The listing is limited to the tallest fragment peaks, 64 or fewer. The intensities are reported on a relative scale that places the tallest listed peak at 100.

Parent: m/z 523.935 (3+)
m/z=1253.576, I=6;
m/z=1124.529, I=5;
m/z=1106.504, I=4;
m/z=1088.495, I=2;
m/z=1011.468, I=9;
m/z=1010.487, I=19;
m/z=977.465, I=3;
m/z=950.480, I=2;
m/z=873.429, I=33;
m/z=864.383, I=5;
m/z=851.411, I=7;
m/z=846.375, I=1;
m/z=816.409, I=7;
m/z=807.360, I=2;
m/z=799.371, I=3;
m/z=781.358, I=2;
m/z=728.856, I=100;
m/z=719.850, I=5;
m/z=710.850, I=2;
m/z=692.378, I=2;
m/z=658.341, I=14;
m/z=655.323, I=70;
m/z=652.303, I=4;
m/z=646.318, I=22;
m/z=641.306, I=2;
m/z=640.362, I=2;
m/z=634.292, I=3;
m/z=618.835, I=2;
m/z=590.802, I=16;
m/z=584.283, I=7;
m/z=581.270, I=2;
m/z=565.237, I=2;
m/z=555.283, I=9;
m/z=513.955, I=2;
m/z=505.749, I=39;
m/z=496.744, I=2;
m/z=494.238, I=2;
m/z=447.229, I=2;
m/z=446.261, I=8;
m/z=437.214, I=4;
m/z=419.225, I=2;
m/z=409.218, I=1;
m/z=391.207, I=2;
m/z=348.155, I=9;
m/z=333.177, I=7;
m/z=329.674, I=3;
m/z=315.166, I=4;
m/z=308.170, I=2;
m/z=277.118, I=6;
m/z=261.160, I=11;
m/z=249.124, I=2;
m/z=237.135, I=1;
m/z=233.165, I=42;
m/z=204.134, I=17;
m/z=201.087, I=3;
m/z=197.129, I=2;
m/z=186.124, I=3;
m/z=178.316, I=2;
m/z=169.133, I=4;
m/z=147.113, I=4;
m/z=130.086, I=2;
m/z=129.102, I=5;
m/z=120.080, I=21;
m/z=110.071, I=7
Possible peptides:
1. IFEAVHGSAPDIEGK 0.99
PTMs: none
Elemental formula: C70H108N18O23
Bonds covered: 12 of 14
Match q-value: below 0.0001
Observed mass: 1568.783 Da
Order not fixed by the main ion series: S8-A9, P10-D11
Marked peaks: 728.856 (y14^2) | 655.323 (y13^2) | 233.165 (a2) | 505.749 (y10^2) | 873.429 (y9) | 646.318 (y13-18^2) | 120.080 (imm F) | 1010.487 (y10) | 204.134 (y2) | 590.802 (y12^2) | 658.341 (y6) | 261.160 (b2) | 348.155 (int FEA) | 555.283 (y11^2) | 446.261 (y4) | 110.071 (imm H) | 333.177 (y3) | 816.409 (y8) | 277.118 (int FE) | 129.102 (y1-18) | 1124.529 (b11) | 719.850 (y14-18^2) | 437.214 (y13^3) | 315.166 (y3-18) | 147.113 (y1) | 186.124 (y2-18) | 329.674 (y6^2) | 201.087 (int EA) | 249.124 (int FE-28) | 496.744 (y10-18^2) | 130.086 (y1-17) | 308.170 (int AVH) | 237.135 (int VH)

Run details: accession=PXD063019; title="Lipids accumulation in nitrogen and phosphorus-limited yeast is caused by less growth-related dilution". Organisms in this study: Yarrowia lipolytica and Rhodotorula toruloides. Conditions of this sample: strain: IFO0880; material: cells; method: label-free data-dependent acquisition, Orbitrap Fusion Lumos. The proteins were cleaved with trypsin. The peptide ions were fragmented by HCD.